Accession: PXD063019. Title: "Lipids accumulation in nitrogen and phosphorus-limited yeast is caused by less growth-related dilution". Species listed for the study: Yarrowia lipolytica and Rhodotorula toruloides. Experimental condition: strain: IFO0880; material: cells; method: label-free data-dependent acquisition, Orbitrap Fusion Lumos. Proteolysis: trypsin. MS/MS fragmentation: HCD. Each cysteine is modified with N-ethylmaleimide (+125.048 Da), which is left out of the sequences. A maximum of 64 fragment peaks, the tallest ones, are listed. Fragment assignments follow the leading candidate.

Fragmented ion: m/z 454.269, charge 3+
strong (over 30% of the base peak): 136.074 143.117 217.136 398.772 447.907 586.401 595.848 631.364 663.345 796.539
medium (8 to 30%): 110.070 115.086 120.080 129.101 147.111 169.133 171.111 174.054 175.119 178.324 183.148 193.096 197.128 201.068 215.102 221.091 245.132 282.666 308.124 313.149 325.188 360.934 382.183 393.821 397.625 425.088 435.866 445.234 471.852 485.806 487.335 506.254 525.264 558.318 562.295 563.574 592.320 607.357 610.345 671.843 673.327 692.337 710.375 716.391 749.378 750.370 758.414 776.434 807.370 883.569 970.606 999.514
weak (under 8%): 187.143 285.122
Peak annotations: y1-H2O (129.101) | imm(Y) (136.074) | a2 (143.117) | y1 (147.111) | b2 (171.111) | GYS internal (308.124) | y7^2 (398.772) | y9^2 (485.806) | y4 (487.335) | y5 (586.401) | y11^2 (595.848) | y12^2 (631.364) | y7 (796.539) | y8 (883.569) | y9 (970.606)
Candidates, best first:
  VAGYSSPIVALRK (very strong)
Modifications: none | Elemental formula: C62H105N17O17 | Matched intensity: 35% | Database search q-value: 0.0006 | Observed mass: 1359.785 Da | Order not fixed by the main ion series: G3-Y4, P7-I8, A10-R12